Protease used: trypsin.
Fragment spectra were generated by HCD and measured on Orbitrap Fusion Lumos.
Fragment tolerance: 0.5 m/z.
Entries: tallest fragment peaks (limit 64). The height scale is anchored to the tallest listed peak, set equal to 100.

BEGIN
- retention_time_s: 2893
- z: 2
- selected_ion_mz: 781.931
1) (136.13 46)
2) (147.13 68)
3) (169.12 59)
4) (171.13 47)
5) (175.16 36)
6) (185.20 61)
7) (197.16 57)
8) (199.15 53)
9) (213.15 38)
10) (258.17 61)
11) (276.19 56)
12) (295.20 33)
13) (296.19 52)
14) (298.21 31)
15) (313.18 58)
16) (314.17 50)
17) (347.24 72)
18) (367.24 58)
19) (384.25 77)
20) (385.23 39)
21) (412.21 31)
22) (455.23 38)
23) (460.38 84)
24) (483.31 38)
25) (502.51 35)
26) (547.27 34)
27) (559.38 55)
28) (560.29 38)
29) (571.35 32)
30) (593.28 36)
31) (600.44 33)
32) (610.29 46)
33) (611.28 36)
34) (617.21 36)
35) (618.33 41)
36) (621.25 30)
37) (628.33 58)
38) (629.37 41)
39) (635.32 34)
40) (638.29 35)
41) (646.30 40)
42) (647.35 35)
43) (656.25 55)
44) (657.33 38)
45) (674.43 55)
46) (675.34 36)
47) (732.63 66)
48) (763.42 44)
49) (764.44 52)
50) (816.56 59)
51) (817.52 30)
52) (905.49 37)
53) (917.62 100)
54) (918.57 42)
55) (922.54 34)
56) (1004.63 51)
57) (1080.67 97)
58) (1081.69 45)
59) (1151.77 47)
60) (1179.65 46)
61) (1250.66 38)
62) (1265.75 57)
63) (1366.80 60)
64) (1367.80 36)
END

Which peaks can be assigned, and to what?
147.13 = y1, 276.19 = y2, 347.24 = y3, 460.38 = y4, 559.38 = y5, 816.56 = y8, 917.62 = y9, 1080.67 = y10, 1151.77 = y11, 1265.75 = y12, 1366.80 = y13, 732.63 = y14++, 197.16 = b2, 298.21 = b3, 412.21 = b4, 483.31 = b5, 646.30 = b6, 905.49 = b9, 1004.63 = b10, 628.33 = b6-H2O, 169.12 = a2, 136.13 = Y immonium, 817.52 = y8 isotope, 918.57 = y9 isotope, 1081.69 = y10 isotope, 1367.80 = y13 isotope

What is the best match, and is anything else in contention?
VPTNAYTSAVVLAEK
Assignment confidence: 99%

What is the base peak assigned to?
The peak at m/z 917.62 is assigned to y9, which represents the last 9 residues (TSAVVLAEK), charge 1+.

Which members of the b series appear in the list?
b2, b3, b4, b5, b6, b9 and b10.

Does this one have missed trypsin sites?
No site was missed.

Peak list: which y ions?
y1, y2, y3, y4, y5, y8, y9, y10, y11, y12, y13 and y14.